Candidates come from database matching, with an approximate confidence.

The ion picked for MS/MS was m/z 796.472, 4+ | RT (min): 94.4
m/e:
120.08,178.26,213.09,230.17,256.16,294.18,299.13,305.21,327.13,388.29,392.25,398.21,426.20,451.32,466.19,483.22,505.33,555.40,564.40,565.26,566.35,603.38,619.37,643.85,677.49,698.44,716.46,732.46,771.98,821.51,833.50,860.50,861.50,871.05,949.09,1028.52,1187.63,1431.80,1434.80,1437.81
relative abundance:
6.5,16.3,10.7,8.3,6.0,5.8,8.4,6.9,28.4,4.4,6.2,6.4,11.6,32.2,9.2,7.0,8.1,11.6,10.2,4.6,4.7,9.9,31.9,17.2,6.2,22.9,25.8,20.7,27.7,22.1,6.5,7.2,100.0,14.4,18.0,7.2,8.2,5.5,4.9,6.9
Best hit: [TMTpro]-SLNLEPDNVGVVVFGNDK[TMTpro]LIK[TMTpro]
Match confidence: 99%
Monoisotopic mass: 3181.8532 Da
Bonds covered: 15 of 20
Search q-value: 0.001
Source protein: ATP synthase F(1) complex subunit alpha, mitochondrial (Atp5f1a, Q03265)
Position in protein: 106-126
Organism: Mus musculus
Specificity: one end was not made by the enzyme
Stretches of unproven order: P6-N8, G10-V11, G15-D17
Fragment ions: 120.08: imm(F); 213.09: int. PD; 256.16: int. VGV; 305.21: tag ion; 327.13: int. PDN; 392.25: b1; 426.20: int. PDNV; 451.32: y1; 483.22: int. PDNVG; 505.33: b2; 555.40: y4(2+); 564.40: y2; 619.37: b3; 677.49: y3; 698.44: y7(2+); 732.46: b4; 771.98: y8(2+); 821.51: y9(2+); 833.50: a5; 861.50: b5; 871.05: y10(2+); 949.09: y12(2+); 1187.63: b8

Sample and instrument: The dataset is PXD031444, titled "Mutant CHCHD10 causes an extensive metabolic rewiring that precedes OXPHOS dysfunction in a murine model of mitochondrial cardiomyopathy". The material is from Mus musculus. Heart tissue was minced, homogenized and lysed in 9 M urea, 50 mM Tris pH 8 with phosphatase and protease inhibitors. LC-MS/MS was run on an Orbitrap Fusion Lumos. Peptides were produced with trypsin as the protease. MS/MS on Orbitrap Fusion Lumos, fragmentation by HCD.